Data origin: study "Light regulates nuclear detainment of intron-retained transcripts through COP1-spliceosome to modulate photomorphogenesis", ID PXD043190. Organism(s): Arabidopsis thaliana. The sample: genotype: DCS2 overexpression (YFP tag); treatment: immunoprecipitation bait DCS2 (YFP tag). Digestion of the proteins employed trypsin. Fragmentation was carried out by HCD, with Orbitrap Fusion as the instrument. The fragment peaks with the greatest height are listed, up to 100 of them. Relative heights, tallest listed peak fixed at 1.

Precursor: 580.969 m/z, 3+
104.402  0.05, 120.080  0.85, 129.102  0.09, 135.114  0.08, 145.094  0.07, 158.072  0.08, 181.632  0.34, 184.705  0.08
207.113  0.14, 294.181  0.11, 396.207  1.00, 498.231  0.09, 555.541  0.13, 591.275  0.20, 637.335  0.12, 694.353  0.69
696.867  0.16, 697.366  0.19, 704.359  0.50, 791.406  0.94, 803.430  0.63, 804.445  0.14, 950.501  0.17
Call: KEGEFLVFPGGGTQFK 90%
Mods: none; Elemental formula: C82H121N19O23; Share of listed intensity explained: 79%; Bonds covered: 7 of 15; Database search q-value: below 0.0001; Observed mass: 1739.885 Da
Fragment matches: 120.08 [Imm-F] | 129.10 [y1-H2O+] | 294.18 [y2+] | 396.21 [y8++] | 498.23 [PGGGTQ internal] | 591.28 [b5+] | 637.34 [y6+] | 694.35 [y7+] | 704.36 [b6+] | 791.41 [y8+] | 803.43 [b7+] | 950.50 [b8+]